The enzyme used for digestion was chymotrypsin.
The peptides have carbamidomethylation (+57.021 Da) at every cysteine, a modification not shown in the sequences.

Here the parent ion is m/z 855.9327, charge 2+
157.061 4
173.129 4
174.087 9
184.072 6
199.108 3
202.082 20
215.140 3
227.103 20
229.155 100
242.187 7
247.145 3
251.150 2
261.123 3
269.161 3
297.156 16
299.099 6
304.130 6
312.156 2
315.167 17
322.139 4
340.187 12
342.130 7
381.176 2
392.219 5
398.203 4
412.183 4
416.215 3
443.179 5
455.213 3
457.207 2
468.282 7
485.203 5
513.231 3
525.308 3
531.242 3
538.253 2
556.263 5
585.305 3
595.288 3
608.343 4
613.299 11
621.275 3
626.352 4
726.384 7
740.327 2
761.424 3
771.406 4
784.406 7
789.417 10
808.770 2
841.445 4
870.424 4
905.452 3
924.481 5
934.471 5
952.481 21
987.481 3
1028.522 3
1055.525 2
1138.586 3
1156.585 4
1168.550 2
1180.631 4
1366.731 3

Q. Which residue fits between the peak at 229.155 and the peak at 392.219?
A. Here the gap is 163.064, a match for tyrosine (Y) with its residue mass of 163.063.

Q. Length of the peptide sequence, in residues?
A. A total of 15 residues.

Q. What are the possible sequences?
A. NSITDPELKGTYYPL
ID confidence: confident

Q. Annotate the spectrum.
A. 174.087 (a2), 184.072 (b2-H2O), 199.108 (int PE-CO), 202.082 (b2), 215.140 (int IT), 227.103 (int PE), 229.155 (y2), 242.187 (int LK), 261.123 (int YP), 297.156 (b3-H2O), 304.130 (int GTY-H2O), 315.167 (b3), 322.139 (int GTY), 340.187 (int PEL), 342.130 (int DPE), 392.219 (y3), 398.203 (b4-H2O), 416.215 (b4), 443.179 (int TDPE), 455.213 (int DPEL), 468.282 (int PELK), 485.203 (int GTYY), 513.231 (b5-H2O), 525.308 (int PELKG), 531.242 (b5), 626.352 (int PELKGT), 841.445 (y7), 870.424 (b8), 1138.586 (b11-H2O), 1156.585 (b11), 1180.631 (y10)